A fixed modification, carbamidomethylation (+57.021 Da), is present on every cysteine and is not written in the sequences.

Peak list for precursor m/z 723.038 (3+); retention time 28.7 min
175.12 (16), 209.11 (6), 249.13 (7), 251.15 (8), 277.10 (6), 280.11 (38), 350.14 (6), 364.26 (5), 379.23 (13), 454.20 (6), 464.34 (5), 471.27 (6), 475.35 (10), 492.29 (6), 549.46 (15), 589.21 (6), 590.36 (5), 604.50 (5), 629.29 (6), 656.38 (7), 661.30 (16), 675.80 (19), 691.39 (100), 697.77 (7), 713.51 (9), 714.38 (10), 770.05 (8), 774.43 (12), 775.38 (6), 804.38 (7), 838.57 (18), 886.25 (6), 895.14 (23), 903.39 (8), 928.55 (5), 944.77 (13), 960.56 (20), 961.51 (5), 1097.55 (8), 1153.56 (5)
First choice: AAHVLHLAQEHGEIGTEAQR (secure, 99%)
PTMs: none | Chemical formula: C92H147N31O30 | Theoretical neutral mass: 2166.0930 Da | Cleavages seen: 13 of 19 | Precursor neutral mass: 2166.092 Da | Order taken from the database: A8-Q9, G15-Q19
Fragment matches:
| m/z | ion |
|---|---|
| 175.12 | y1 |
| 661.30 | y6 |
| 774.43 | y7 |
| 903.39 | y8 |
| 960.56 | y9 |
| 1097.55 | y10 |
| 549.46 | y10++ |
| 713.51 | y13++ |
| 770.05 | y14++ |
| 838.57 | y15++ |
| 895.14 | y16++ |
| 944.77 | y17++ |
| 675.80 | y18+++ |
| 280.11 | b3 |
| 379.23 | b4 |
| 492.29 | b5 |
| 629.29 | b6 |
| 471.27 | b9++ |
| 464.34 | a5 |
| 714.38 | a7 |
| 775.38 | y7 M+1 |
| 961.51 | y9 M+1 |

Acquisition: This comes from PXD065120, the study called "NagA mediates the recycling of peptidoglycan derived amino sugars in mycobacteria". The sample material stems from Mycolicibacterium smegmatis. Conditions of this sample: material: whole cells; medium: Middlebrook 7H9; time: mid-exponential phase (OD600 0.8); genotype: nagA deletion mutant. Digest: trypsin. Run on Orbitrap Fusion. Fragment m/z values are accurate only to about 0.5.